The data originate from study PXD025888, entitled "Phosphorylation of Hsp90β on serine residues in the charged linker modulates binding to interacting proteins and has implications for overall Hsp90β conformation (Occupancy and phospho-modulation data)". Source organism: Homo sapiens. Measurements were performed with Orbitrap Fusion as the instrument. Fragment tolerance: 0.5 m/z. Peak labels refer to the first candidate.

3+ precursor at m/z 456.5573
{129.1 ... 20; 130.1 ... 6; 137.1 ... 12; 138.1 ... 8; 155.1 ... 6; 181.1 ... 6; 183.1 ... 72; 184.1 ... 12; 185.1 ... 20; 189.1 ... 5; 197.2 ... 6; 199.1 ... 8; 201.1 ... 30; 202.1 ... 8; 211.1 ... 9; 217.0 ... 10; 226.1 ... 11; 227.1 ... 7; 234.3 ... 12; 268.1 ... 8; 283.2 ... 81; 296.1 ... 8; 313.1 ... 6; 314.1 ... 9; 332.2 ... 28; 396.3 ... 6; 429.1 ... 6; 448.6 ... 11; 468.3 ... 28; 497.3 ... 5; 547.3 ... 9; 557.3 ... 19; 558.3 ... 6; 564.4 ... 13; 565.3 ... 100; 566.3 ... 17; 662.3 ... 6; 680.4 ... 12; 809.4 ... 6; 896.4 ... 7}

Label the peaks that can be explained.
565.3 = y4 | 283.2 = y4²⁺ | 201.1 = a2 | 332.2 = y2 | 468.3 = y3 | 185.1 = y1 | 566.3 = y4+i | 680.4 = y5 | 448.6 = y7²⁺ | 547.3 = y4-H2O | 211.1 = b2-H2O | 314.1 = y2-H2O | 896.4 = y7 | 396.3 = y6-H2O²⁺ | 809.4 = y6 | 662.3 = y5-H2O

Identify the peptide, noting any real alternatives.
EVENSEDPK(+8.01)FR(+10.01) [confident]

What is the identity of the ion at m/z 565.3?
m/z 565.3 is identified as y4, representing the last 4 residues (PKFR), charge 1+.